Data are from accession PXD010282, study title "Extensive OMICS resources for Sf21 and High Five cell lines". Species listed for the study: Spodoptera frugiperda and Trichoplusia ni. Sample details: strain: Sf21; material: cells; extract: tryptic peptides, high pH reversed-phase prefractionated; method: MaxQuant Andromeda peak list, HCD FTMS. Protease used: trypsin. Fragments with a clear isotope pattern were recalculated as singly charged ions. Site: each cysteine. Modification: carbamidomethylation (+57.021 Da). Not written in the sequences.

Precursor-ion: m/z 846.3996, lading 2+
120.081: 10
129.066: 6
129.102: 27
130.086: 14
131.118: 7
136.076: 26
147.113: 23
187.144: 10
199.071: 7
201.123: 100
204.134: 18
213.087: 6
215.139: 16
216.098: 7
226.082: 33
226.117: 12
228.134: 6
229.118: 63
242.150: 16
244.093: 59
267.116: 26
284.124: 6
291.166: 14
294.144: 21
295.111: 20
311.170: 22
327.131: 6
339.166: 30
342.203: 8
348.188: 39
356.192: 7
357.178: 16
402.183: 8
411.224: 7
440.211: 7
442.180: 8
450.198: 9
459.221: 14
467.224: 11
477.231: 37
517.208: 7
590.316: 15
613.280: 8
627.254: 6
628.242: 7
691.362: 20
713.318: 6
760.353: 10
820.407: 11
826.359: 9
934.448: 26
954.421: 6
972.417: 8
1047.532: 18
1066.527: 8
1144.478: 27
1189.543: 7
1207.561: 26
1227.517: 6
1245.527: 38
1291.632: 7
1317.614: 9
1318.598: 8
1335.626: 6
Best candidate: ENLQCLNETIEGSGK [0.99]
Calculated mass: 1690.7832 Da; Intensity explained: 53%; Cleavages seen: 13 of 14; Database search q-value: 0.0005
Ions assigned:
147.113,y1
204.134,y2
291.166,y3
348.188,y4
477.231,y5
590.316,y6
691.362,y7
820.407,y8
934.448,y9
1047.532,y10
1207.561,y11
1335.626,y12
244.093,b2
357.178,b3
129.102,y1-H2O
130.086,y1-NH3
459.221,y5-H2O
1189.543,y11-H2O
1317.614,y12-H2O
1318.598,y12-NH3
226.082,b2-H2O
339.166,b3-H2O
467.224,b4-H2O
627.254,b5-H2O
628.242,b5-NH3
216.098,a2
187.144,int(TI-CO)
215.139,int(TI)
228.134,int(NL)
242.150,int(LQ)
356.192,int(NLQ)
402.183,int(LQC)
517.208,int(CLNE)